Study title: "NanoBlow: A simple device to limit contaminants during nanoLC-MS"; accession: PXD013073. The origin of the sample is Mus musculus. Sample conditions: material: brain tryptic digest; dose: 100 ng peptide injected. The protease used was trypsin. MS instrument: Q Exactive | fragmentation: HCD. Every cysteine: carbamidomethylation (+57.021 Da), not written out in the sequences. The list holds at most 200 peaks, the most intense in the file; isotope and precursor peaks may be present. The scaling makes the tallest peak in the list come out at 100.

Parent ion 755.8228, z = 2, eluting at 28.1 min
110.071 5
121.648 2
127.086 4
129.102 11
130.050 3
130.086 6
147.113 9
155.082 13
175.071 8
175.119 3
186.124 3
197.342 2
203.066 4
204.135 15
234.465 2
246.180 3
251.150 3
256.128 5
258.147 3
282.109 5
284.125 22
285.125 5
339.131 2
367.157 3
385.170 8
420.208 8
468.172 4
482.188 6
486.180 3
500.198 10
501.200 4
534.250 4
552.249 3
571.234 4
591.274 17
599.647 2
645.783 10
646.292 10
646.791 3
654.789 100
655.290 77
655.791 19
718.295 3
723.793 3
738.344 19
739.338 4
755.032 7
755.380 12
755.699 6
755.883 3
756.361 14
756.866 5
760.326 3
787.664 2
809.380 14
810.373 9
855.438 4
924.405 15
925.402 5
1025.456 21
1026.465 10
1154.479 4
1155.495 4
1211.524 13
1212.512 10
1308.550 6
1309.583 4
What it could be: {"DSPGETDAFGNSEGK": "near certain"}
Molecular formula: C61H91N17O28; Precursor mass error: +6.0 ppm; Bond coverage: 11 of 14; Precursor neutral mass: 1509.631 Da; Residues the ladder does not order: D1-S2, G4-E5, S12-E13
Annotated peaks:
147.11	y1
204.14	y2
420.21	y4
534.25	y5
591.27	y6
738.34	y7
809.38	y8
924.41	y9
1025.46	y10
1211.52	y12
654.79	y13^2
203.07	b2
486.18	b5
129.10	y1-18
130.09	y1-17
186.12	y2-18
645.78	y13-18^2
282.11	b3-18
339.13	b4-18
468.17	b5-18
175.07	a2
127.09	internal PG-28
155.08	internal PG
284.13	internal PGE
385.17	internal PGET
500.20	internal PGETD
571.23	internal PGETDA
501.20	internal PGETD+i
655.29	y13^2+i
655.79	y13^2+2i
925.40	y9+i
1026.47	y10+i